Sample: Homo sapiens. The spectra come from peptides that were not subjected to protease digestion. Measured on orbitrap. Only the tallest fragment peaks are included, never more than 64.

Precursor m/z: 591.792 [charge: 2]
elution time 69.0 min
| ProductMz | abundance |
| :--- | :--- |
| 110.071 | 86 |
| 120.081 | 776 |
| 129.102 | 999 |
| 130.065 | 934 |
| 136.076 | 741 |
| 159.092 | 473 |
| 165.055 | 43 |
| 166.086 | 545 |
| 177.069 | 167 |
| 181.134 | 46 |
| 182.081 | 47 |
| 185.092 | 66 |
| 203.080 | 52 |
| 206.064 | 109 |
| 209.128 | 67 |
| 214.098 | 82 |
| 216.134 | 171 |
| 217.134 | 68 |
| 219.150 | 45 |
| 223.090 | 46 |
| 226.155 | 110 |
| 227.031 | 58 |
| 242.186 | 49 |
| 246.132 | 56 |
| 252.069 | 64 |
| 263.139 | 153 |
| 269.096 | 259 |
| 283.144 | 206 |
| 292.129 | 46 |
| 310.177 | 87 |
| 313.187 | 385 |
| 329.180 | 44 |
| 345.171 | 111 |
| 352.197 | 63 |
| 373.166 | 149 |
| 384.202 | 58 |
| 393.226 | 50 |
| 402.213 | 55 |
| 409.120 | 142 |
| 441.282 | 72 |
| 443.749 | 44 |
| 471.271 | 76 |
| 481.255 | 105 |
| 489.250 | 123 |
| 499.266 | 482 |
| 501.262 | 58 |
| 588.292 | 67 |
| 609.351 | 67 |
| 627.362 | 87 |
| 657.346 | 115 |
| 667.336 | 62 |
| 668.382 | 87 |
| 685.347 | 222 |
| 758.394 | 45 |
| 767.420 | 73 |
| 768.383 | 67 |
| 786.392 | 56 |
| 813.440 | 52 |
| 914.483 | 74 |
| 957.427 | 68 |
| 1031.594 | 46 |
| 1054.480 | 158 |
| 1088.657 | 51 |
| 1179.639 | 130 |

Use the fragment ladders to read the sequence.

The precursor is at m/z 591.792, its charge is 2+, and its neutral mass is 1181.569 Da.

y ions: C-terminus first, starting mass water plus a proton (19.018):
y1 166.086: +147.068 = F
y2 269.096: +103.010 = C
y? 957.427: +688.331 = an unassigned stretch
y? 1054.480: +97.053 = P
Step from the final y ion to the whole peptide (MH+): 128.10 = K

Take a proton (1.007) as the start and read the b series from the N-terminus:
b2 226.155: +225.148 = tentatively K + P, order unknown
b3 313.187: +87.032 = S
b4 441.282: +128.095 = K
b5 627.362: +186.080 = W
b6 813.440: +186.078 = W
b7 914.483: +101.043 = T
Remainder from the last b ion to MH+ minus water: 250.08 = tentatively C + F, or S + Y, order unknown

The assignment is KPSKWWTCF, and calculation gives its mass as 1181.569 Da.

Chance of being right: 0.99
Fragment matches: 120.081 immonium F | 166.086 y1 | 499.266 PSKW internal | 159.092 immonium W | 313.187 b3 | 269.096 y2 | 685.347 PSKWW internal | 1054.480 y8 | 226.155 b2 | 627.362 b5 | 914.483 b7 | 441.282 b4 | 957.427 y7 | 209.128 b2-NH3 | 609.351 b5-H2O | 588.292 SKWW internal | 384.202 SKW-H2O internal | 501.262 KWW internal | 786.392 PSKWWT internal | 402.213 SKW internal | 813.440 b6